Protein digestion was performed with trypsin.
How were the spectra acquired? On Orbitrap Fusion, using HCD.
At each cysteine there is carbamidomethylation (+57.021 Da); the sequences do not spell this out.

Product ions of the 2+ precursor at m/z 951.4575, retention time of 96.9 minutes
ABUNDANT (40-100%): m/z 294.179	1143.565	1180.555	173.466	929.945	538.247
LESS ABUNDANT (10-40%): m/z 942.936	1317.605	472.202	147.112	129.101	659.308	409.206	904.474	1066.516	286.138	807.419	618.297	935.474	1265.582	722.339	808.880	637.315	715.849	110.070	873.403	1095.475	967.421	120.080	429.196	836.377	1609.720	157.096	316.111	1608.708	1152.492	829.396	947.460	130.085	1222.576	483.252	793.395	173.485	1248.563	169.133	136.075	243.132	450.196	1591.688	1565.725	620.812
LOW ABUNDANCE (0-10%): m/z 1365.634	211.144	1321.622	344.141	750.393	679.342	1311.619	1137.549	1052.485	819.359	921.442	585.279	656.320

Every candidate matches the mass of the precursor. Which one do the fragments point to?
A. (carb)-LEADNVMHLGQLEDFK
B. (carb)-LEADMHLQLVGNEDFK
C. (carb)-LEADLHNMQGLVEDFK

Candidate C: (carb)-LEADLHNMQGLVEDFK.

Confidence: 0.85
Identified fragments: y1 = 147.112; y2 = 294.179; y3 = 409.206; y4 = 538.247; y5 = 637.315; y6 = 750.393; y7 = 807.419; y8 = 935.474; y9 = 1066.516; y10 = 1180.555; y11 = 1317.605; y11²⁺ = 659.308; y12²⁺ = 715.849; y14²⁺ = 808.880; y15²⁺ = 873.403; b1 = 157.096; b2 = 286.138; b4 = 472.202; b5 = 585.279; b6 = 722.339; b7 = 836.377; b8 = 967.421; b9 = 1095.475; b10 = 1152.492; b11 = 1265.582; b14 = 1608.708; y1-NH3 = 130.085; b7-NH3 = 819.359; b11-NH3 = 1248.563; b14-NH3 = 1591.688; a1 = 129.101; p-NH3²⁺ = 942.936; internal EAD = 316.111; internal VED = 344.141; internal EADL = 429.196; imm. H = 110.070; imm. F = 120.080; b14 iso1 = 1609.720